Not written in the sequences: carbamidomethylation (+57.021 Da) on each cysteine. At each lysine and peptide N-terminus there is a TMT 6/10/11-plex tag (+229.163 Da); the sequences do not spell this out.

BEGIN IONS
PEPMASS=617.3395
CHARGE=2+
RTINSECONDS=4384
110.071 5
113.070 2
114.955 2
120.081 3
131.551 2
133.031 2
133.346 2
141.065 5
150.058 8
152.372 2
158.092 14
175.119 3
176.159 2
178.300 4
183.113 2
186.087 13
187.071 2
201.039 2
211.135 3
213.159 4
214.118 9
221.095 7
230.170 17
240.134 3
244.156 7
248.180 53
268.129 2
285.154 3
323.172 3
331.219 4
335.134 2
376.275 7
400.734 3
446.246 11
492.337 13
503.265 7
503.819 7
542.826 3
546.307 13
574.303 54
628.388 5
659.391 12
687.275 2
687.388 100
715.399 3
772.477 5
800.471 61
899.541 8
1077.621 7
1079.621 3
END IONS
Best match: TDGALLVNAM (0.99)
Modifications: only the fixed ones
Error: +0.6 ppm
Explained intensity: 68%
Bonds covered: 9 of 9
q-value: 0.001
Neutral mass: 1232.664 Da
Specificity: one end was not made by the enzyme
Fragment assignments: 150.058 y1; 158.092 int NA-CO; 186.087 int NA; 213.159 int LV; 214.118 int VN; 221.095 y2; 230.170 tag ion; 285.154 int VNA; 331.219 b1; 335.134 y3; 446.246 b2; 503.265 b3; 546.307 a4; 574.303 b4; 659.391 a5; 687.388 b5; 772.477 a6; 800.471 b6; 899.541 b7

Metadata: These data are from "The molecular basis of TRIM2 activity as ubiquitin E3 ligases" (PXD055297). Species in the dataset: Homo sapiens and Mus musculus. Lysis, reduction/alkylation, SP3 trypsin digestion, TMT isobaric labelling, pooling, offline high pH reversed-phase fractionation; nanoLC C18 with DDA on Orbitrap Fusion Lumos, positive mode. Recorded for this sample: method: TMT isobaric labelling, high pH reversed-phase fractionation, nanoLC-MS/MS DDA; fraction: fraction 10. Proteolysis was carried out with trypsin. Dissociation method: HCD.